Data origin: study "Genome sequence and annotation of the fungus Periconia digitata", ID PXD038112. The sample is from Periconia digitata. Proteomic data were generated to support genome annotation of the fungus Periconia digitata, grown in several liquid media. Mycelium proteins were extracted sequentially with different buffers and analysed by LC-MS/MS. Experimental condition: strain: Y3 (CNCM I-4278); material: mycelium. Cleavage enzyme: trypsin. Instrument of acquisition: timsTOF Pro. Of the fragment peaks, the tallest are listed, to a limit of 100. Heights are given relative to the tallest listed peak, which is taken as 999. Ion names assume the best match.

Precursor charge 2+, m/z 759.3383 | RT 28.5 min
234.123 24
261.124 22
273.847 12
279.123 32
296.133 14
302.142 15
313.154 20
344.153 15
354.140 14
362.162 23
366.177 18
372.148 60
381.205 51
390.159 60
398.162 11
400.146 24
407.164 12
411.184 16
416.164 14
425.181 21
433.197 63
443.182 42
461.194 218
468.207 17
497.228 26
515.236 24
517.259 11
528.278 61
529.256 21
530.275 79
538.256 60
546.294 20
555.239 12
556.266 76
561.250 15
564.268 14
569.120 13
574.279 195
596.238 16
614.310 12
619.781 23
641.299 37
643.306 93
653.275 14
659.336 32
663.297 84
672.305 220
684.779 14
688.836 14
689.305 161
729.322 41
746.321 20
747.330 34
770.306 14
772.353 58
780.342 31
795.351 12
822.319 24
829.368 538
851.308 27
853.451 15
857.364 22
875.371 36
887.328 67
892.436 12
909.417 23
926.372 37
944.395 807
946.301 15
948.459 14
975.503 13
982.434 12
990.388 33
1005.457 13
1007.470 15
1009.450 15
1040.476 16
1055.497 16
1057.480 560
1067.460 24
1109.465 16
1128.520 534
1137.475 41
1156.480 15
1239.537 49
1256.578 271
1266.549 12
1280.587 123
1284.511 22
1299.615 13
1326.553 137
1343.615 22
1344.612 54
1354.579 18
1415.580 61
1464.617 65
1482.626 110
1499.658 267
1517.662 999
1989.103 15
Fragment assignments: {"y4": 528.278, "y5": 643.306, "y6": 772.353, "y7": 829.368, "y8": 944.395, "y9": 1057.480, "y10": 1128.520, "y11": 1256.578, "y12": 1343.615, "y12^2": 672.305, "b4": 390.159, "b5": 461.194, "b6": 574.279, "b7": 689.305, "b8": 746.321, "b9": 875.371, "b10": 990.388, "b11": 1137.475, "y8-H2O": 926.372, "y11-NH3": 1239.537, "y11-H2O^2": 619.781, "y12-H2O^2": 663.297, "b4-H2O": 372.148, "b5-H2O": 443.182, "b6-H2O": 556.266, "b9-H2O": 857.364, "a11": 1109.465, "parent": 1517.662}
What it could be:
#1 SSSQALDGEDFFSK (very high)
PTMs: none
Monoisotopic mass: 1516.6682 Da
Mass error: -4.0 ppm
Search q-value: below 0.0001
Protein match: Protein transport protein SEC31 (PDIGIT_LOCUS12318, A0A9W4XVD1)
Location: 343-356
Species: Periconia digitata
Observed mass: 1516.662 Da
Residues whose order the peaks leave open: F12-K14